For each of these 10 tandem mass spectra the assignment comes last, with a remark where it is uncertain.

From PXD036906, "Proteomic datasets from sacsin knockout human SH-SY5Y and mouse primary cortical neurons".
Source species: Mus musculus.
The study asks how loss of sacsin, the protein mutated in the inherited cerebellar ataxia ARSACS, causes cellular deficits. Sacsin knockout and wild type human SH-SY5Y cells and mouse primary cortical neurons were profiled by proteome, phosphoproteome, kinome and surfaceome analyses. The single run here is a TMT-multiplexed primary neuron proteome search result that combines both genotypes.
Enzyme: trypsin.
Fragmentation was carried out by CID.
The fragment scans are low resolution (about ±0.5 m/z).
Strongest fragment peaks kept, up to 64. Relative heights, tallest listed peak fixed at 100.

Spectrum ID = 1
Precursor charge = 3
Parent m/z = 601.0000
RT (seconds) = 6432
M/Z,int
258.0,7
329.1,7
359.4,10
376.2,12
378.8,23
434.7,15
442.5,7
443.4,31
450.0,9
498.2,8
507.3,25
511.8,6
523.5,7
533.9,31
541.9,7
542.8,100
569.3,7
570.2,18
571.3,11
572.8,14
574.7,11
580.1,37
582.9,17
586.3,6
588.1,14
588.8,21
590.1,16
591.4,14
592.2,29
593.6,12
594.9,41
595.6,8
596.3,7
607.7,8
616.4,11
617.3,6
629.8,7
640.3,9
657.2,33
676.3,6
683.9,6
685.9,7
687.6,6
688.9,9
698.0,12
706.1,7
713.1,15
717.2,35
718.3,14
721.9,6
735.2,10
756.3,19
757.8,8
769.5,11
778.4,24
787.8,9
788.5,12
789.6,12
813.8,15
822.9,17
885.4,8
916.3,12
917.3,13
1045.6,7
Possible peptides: not identified

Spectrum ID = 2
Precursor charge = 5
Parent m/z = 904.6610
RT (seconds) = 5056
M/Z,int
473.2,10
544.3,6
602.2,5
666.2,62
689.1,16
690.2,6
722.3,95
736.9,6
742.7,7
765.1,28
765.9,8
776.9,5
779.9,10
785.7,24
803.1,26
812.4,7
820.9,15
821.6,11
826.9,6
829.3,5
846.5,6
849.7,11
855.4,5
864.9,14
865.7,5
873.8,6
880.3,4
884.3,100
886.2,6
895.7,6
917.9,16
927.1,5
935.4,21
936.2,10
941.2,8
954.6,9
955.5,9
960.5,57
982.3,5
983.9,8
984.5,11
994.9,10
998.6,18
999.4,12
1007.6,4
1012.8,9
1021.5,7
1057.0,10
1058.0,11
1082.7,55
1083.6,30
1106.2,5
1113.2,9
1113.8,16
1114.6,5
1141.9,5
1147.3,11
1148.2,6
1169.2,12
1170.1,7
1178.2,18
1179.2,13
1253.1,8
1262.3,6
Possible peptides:
  [+229.1629]-GEGESPPVNGTDEAAGATGDAIEPAPPSQEAEAK[+229.1629]GEVAPK[+229.1629] picked at isotope +1 (near certain)
Modified residues: a TMT 6/10/11-plex tag on the N-terminus, a TMT 6/10/11-plex tag on K34 and a TMT 6/10/11-plex tag on K40; Molecular formula: C184[13C]12H312N47[15N]3O71; Calculated monoisotopic mass: 4517.2654 Da
Marked peaks:
y22³⁺ 884.3
y25³⁺ 960.5
y17²⁺ 1082.7
b23²⁺ 1178.2
y15²⁺ 998.6
b5 689.1
y23³⁺ 917.9
b22²⁺ 1113.8
y21³⁺ 864.9
b23-H2O²⁺ 1169.2
y18²⁺ 1147.3
b21²⁺ 1057.0
b3 or y2 473.2
b25-H2O²⁺ 1253.1
b20²⁺ 1021.5
b5+i 690.2
b25²⁺ 1262.3
y3 544.3
b8 982.3
y6 829.3
b4 602.2
a7 855.4

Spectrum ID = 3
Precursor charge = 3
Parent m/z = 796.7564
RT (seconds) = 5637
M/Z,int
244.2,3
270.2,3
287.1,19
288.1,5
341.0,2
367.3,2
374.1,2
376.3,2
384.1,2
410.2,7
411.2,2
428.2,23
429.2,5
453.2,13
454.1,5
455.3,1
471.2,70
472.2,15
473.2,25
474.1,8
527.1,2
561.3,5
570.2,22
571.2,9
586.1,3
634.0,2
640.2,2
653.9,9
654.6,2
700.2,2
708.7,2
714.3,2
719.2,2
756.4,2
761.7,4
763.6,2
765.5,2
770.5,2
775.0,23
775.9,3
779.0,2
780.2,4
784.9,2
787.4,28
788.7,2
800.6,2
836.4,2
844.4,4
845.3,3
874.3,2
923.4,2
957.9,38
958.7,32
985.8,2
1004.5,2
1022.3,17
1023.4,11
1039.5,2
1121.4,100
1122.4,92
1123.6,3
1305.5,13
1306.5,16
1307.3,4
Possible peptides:
  [+229.1629]-GDLYMAGLAQGMYSNLPK[+229.1629] picked at isotope +1 (near certain)
Modified residues: a TMT 6/10/11-plex tag on the N-terminus and a TMT 6/10/11-plex tag on K18; Molecular formula: C101[13C]8H173N23[15N]2O30S2; Calculated monoisotopic mass: 2386.2431 Da
Marked peaks:
b9 1121.4
b16²⁺ 957.9
y5 787.4
y2 473.2
y8²⁺ 570.2
b1 287.1
a8 1022.3
b11 1306.5
b11²⁺ 653.9
y2+i 474.1
b9²⁺ 561.3
b11+i 1307.3
b14²⁺ 844.4
b12²⁺ 719.2
a2 374.1
y9²⁺ 634.0

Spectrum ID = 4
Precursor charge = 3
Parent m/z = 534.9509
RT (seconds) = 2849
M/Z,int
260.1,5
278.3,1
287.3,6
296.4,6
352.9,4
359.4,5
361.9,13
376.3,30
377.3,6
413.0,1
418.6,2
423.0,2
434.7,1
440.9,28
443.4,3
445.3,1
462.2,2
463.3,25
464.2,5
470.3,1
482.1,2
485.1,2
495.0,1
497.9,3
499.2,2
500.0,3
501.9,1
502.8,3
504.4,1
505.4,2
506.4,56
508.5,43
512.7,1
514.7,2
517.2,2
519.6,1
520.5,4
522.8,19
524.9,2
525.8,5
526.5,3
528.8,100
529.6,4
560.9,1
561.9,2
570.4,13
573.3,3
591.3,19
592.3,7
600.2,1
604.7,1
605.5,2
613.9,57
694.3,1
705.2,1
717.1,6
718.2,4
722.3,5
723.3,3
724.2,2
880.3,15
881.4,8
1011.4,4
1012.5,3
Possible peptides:
  [+229.1629]-SGSANAYMQSK[+229.1629] picked at isotope +1 (near certain)
Modified residues: a TMT 6/10/11-plex tag on the N-terminus and a TMT 6/10/11-plex tag on K11; Molecular formula: C62[13C]8H114N16[15N]2O22S; Calculated monoisotopic mass: 1600.8285 Da
Marked peaks:
p-H2O³⁺ 528.8
b10²⁺ 613.9
b8²⁺ 506.4
y1 376.3
b7²⁺ 440.9
y2 463.3
y3 591.3
b7 880.3
y4²⁺ 361.9
b9²⁺ 570.4
b7+i 881.4
y3+i 592.3
y1+i 377.3
y2+i 464.2
y4 722.3
b8 1011.4
y3-H2O 573.3
b8+i 1012.5

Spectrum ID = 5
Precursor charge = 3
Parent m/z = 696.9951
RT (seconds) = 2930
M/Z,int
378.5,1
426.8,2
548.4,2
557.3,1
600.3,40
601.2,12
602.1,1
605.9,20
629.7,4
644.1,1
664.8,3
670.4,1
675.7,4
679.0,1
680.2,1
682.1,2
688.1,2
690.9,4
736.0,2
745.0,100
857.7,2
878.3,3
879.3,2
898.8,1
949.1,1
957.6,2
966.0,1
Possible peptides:
  [+229.1629]-MYGRDNEDYDPQTVR picked at isotope +1 (near certain)
Modified residues: a TMT 6/10/11-plex tag on the N-terminus; Molecular formula: C85[13C]4H135N24[15N]O31S; Calculated monoisotopic mass: 2086.9581 Da
Marked peaks:
b10²⁺ 745.0
y5 600.3
b8²⁺ 605.9
y5+i 601.2
p-H2O³⁺ 690.9
y7 878.3
y7+i 879.3
b7²⁺ 548.4

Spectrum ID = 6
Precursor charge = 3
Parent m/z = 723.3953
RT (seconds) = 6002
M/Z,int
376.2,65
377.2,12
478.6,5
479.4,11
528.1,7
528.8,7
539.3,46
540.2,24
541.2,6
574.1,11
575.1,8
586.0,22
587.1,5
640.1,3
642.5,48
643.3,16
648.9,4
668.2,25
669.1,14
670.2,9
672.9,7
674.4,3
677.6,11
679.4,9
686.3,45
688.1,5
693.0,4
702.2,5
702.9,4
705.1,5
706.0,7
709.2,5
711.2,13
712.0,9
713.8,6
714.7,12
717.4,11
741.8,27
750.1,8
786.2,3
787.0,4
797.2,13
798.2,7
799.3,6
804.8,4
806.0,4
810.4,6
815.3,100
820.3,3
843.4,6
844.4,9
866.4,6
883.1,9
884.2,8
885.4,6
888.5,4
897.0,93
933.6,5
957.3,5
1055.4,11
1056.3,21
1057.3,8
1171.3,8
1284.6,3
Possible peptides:
  [+229.1629]-EQGWLLVDLSEEYK[+229.1629] picked at isotope +1 (likely)
  [+229.1629]-EQ[+0.9840]GWLLVDLSEEYK[+229.1629] (long shot)
Marked peaks (first sequence):
b12²⁺ or a5 815.3
y1 376.2
b9²⁺ 642.5
y2 539.3
b10²⁺ 686.3
y3 668.2
b8²⁺ 586.0
y3+i 669.1
y4 797.2
y1+i 377.2
b7 1055.4
b7²⁺ 528.1
y4+i 798.2
y5-H2O 866.4
b5 843.4

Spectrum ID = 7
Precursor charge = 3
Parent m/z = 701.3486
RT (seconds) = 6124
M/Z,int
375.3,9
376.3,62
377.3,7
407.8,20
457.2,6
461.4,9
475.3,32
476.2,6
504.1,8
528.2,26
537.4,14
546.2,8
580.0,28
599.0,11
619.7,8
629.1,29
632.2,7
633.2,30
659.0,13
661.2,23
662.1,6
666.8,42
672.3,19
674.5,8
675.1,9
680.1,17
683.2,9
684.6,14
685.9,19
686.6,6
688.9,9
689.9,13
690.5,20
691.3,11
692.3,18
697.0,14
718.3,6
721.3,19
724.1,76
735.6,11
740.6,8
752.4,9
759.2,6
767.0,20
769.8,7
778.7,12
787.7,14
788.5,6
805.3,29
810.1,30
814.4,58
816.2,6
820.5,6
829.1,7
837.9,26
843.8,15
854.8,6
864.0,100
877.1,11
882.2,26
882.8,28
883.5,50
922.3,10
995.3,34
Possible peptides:
  ADIEVAC[+57.0215]YGYEGIDAVK[+229.1629] (near certain)
Modified residues: carbamidomethylation on C7 and a TMT 6/10/11-plex tag on K17; Molecular formula: C90[13C]4H145N20[15N]O31S; Calculated monoisotopic mass: 2101.0241 Da; Mass error: -0.0 ppm
Marked peaks:
b16²⁺ 864.0
y1 376.3
b15²⁺ 814.4
y2 475.3
b5 528.2
y4 661.2
y10²⁺ 672.3
b13²⁺ 721.3
b8 922.3
y11²⁺ 752.4
y3 546.2
y1+i 377.3
b14-H2O²⁺ 769.8
y2+i 476.2
y4+i 662.1
b16-H2O²⁺ 854.8
b7 759.2

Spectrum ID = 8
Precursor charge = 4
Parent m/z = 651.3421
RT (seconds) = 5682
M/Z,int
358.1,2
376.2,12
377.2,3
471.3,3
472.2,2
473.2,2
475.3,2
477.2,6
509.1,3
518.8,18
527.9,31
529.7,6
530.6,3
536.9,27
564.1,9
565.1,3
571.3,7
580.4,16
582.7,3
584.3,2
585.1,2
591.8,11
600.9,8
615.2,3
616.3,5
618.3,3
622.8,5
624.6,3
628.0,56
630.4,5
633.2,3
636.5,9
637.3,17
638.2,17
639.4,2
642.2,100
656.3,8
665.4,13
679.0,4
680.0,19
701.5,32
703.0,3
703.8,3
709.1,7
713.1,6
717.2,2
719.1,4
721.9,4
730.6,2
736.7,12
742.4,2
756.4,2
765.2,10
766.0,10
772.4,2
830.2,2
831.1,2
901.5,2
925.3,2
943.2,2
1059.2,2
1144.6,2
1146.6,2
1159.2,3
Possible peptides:
  [+229.1629]-MAGETPELTLEQPPQDASTK[+229.1629] picked at isotope +1 (near certain)
Modified residues: a TMT 6/10/11-plex tag on the N-terminus and a TMT 6/10/11-plex tag on K20; Molecular formula: C106[13C]8H187N25[15N]2O39S; Calculated monoisotopic mass: 2600.3409 Da
Marked peaks:
b10-H2O²⁺ 628.0
b11²⁺ 701.5
y8²⁺ 536.9
b10²⁺ 637.3
b9²⁺ 580.4
y10²⁺ 665.4
y1 376.2
b12²⁺ 765.2
y3 564.1
y10-H2O²⁺ 656.3
y9²⁺ 600.9
y2 477.2
b5 719.1
y11²⁺ 721.9
y1+i 377.2
y3+i 565.1

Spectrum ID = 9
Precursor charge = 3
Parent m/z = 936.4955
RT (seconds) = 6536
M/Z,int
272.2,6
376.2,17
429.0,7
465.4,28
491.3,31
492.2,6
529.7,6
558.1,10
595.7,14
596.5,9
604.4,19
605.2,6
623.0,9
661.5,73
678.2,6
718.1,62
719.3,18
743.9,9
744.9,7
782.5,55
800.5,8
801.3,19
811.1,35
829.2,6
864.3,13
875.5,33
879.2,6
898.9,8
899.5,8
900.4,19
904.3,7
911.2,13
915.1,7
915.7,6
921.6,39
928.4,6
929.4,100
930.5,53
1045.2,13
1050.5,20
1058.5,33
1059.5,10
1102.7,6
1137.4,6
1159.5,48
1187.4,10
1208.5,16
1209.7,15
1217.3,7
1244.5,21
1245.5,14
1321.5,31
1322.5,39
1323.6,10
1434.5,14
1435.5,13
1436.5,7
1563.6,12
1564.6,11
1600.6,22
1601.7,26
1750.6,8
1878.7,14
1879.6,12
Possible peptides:
  [+229.1629]-VGEYWWSAILEGEEPIDIDK[+229.1629] (very likely)
Modified residues: a TMT 6/10/11-plex tag on the N-terminus and a TMT 6/10/11-plex tag on K20; Molecular formula: C125[13C]8H197N25[15N]2O39; Calculated monoisotopic mass: 2806.4471 Da; Mass error: +6.3 ppm
Marked peaks:
y6 929.4
b9²⁺ 661.5
b10²⁺ 718.1
b11²⁺ 782.5
y6+i 930.5
b18²⁺ 1159.5
b12²⁺ 811.1
b13²⁺ 875.5
y7 1058.5
b9 1321.5
y2 491.3
y6²⁺ 465.4
y9 1244.5
b6 1050.5
y3 604.4
y1 376.2
b8 1208.5
y9+i 1245.5
b10 1434.5
b14 1878.7
b16²⁺ 1045.2
b5 864.3
b10+i 1435.5
b14+i 1879.6
b11 1563.6
b11+i 1564.6
y7+i 1059.5
y8 1187.4
y9²⁺ 623.0
y11²⁺ 743.9
y12²⁺ 800.5
b7 1137.4
y2+i 492.2
b17²⁺ 1102.7
y14²⁺ 879.2
y7²⁺ 529.7

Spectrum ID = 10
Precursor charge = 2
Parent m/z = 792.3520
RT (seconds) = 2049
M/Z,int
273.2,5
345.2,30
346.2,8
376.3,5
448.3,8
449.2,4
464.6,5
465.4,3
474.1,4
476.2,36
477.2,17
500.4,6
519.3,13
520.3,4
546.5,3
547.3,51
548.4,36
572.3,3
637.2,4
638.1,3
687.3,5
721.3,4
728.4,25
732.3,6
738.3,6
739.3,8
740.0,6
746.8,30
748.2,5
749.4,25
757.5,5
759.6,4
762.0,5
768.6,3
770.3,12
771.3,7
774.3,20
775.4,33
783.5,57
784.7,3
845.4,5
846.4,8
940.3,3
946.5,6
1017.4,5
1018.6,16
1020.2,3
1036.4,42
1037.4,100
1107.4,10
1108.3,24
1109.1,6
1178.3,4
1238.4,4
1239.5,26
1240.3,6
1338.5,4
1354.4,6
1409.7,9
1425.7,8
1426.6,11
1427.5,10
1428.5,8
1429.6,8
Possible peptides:
  [+229.1629]-DMAPSN[+0.9840]TAC[+57.0215]C[+57.0215]AR (very likely)
Modified residues: a TMT 6/10/11-plex tag on the N-terminus, deamidation on N6, carbamidomethylation on C9 and carbamidomethylation on C10; Molecular formula: C58[13C]4H103N18[15N]O23S3; Calculated monoisotopic mass: 1582.6741 Da; Mass error: +9.7 ppm
Marked peaks:
y9 1037.4
p-H2O²⁺ 783.5
b3 547.3
b2 476.2
b1 345.2
y11 1239.5
y10 1108.3
b8 1018.6
a3 519.3
b11 1409.7
b6 846.4
a2 448.3
y6 738.3
y11+i 1240.3
b10 1338.5
y5 637.2
y6-NH3 721.3
y8 940.3